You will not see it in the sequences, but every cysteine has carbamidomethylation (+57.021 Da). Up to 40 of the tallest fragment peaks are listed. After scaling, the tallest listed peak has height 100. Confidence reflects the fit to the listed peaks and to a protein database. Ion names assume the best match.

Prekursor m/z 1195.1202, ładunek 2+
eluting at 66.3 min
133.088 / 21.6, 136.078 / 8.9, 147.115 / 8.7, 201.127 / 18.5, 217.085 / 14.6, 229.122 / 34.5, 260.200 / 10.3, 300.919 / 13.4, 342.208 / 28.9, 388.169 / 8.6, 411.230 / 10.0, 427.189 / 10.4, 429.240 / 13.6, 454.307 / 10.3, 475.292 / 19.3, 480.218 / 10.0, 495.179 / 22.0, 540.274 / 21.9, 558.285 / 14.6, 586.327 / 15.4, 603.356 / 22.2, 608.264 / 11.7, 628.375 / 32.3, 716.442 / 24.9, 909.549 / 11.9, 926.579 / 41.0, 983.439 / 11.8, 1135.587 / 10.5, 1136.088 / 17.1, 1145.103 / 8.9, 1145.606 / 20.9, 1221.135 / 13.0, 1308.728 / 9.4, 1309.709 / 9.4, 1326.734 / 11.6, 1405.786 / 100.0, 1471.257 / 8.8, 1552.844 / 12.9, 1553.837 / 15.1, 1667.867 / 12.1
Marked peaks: -
Sequence: not identified
Neutral mass: 2388.226 Da

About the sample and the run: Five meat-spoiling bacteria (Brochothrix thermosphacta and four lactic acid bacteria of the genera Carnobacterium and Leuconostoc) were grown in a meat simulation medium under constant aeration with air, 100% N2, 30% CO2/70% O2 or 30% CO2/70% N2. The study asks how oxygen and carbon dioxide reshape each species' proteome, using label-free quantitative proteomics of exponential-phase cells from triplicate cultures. Recorded for this sample: material: bacterial cells; medium: meat simulation medium; time: exponential growth phase. Protease used: trypsin. The instrument was Q Exactive HF-X, and the fragmentation method was HCD.